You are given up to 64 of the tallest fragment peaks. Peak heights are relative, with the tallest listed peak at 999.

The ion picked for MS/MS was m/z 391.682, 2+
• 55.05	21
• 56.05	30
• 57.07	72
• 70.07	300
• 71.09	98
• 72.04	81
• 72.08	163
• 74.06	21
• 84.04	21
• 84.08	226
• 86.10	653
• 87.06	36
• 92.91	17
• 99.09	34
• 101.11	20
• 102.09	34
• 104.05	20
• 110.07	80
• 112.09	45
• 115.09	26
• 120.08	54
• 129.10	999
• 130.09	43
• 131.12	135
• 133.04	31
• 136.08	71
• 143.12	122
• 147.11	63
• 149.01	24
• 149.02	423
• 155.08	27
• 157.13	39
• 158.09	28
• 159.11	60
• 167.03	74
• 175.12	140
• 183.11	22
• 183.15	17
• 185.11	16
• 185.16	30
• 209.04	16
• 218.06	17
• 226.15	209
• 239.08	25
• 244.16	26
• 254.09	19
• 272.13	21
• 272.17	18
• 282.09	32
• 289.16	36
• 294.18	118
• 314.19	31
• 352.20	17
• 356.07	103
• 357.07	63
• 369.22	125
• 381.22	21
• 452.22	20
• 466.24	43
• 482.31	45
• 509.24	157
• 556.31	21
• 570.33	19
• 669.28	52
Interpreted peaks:
m/z 175.12: y1+
m/z 289.16: y3+
m/z 452.22: y4+
m/z 509.24: y5+
m/z 669.28: y6+
m/z 158.09: y1-NH3+
m/z 272.13: y3-NH3+
m/z 86.10: immonium L/I
m/z 112.09: immonium R-NH3
m/z 133.04: immonium C(cam)
m/z 136.08: immonium Y
Possible sequences:
#1 LC(+57.02)GYGGR: confident, 99%
Chemical formula: C32H51N11O10S | Explained intensity: 22% | Backbone bonds with an ion: 5 of 6 | Source protein: Octaprenyl-diphosphate synthase (ispB, A0A0K2GGN4) | Protein positions: 68-74 | Protein's organism: Nitrospira moscoviensis | Precursor neutral mass: 781.349 Da

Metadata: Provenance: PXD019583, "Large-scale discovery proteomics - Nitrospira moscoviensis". Sample organism: Nitrospira moscoviensis. Protease used: trypsin. Acquisition was done on Q Exactive.